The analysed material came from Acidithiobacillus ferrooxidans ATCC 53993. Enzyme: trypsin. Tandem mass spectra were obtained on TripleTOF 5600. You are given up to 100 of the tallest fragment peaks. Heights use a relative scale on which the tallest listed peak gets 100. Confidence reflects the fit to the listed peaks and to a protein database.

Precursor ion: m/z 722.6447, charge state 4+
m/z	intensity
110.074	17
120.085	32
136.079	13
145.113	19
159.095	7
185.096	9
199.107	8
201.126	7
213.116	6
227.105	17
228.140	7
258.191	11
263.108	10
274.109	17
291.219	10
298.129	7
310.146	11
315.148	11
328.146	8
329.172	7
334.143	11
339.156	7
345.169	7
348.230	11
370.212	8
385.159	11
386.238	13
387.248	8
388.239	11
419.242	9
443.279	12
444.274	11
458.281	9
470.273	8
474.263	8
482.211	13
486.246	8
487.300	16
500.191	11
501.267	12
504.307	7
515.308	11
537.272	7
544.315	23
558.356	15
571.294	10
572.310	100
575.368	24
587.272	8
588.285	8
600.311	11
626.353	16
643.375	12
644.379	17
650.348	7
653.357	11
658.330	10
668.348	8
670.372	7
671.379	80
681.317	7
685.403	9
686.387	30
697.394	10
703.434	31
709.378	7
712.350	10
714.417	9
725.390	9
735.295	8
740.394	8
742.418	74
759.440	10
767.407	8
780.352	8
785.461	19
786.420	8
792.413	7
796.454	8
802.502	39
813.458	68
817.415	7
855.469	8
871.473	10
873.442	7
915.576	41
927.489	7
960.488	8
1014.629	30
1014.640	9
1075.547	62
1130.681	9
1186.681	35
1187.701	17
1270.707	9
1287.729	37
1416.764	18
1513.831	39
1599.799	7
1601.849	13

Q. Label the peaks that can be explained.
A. y4 575.37; y5 703.43; y6 802.50; y7 915.58; y8 1014.64; y10 1186.68; y11 2+ 644.38; y12 1416.76; y13 1513.83; b1 258.19; b3 443.28; b4 572.31; b5 671.38; b6 742.42; b7 813.46; b9 1075.55; b11 1287.73; y3-NH3 487.30; y4-NH3 558.36; y6-NH3 785.46; y11-NH3 1270.71; y14-NH3 2+ 792.41; b5-H2O 653.36; b6-NH3 725.39; a4 544.32; a6 714.42; int(PET) 328.15; int(PETGD) 500.19

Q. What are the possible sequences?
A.
#1 (+144.10)-LQGEVAAFDIVSPETGDVLVQAGK(+144.10)R 99%

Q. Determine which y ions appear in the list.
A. y4, y5, y6, y7, y8, y10, y11, y12 and y13.

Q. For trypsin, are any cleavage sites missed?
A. Missed cleavages: 1; C-terminal to K24.

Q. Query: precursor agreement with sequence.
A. With a calculated m/z of 722.6496, the error comes to -6.8 ppm.

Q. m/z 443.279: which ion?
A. m/z 443.279 is due to b3, that is, the first 3 residues (LQG), charge 1+.